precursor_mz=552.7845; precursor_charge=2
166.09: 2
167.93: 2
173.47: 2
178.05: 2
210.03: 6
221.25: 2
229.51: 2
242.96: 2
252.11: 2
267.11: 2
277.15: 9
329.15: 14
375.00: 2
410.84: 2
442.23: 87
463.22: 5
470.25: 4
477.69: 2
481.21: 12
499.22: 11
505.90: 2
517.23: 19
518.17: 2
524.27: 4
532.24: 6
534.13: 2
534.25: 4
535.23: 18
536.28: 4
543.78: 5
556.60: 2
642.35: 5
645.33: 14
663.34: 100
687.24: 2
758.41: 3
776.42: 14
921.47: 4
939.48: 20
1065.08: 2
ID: YTPTSILYF
Estimated confidence: 98%
Mods: none
Monoisotopic mass: 1103.5539 Da
Mass error: +0.5 ppm
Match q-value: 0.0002
Precursor neutral mass: 1103.554 Da
Order taken from the database: Y1-T4, S5-I6
Assignments:
y1+ 166.09
internal LY 277.15
y2+ 329.15
y3+ 442.23
b4+ 463.22
b5-H2O+ 532.24
p-H2O++ 543.78
y5+ 642.35
b6-H2O+ 645.33
b6+ 663.34
b7-H2O+ 758.41
b7+ 776.42
b8-H2O+ 921.47
b8+ 939.48

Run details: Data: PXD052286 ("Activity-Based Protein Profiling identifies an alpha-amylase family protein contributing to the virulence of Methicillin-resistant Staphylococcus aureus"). Organism: Staphylococcus aureus. Conditions of this sample: strain: USA300 JE2; material: cells; medium: tryptic soy agar with 100 mM MgCl2; time: 24 h growth; extract: streptavidin enrichment of probe-labelled proteins. The protease here was trypsin. MS instrument: LTQ Orbitrap | fragmentation: CID.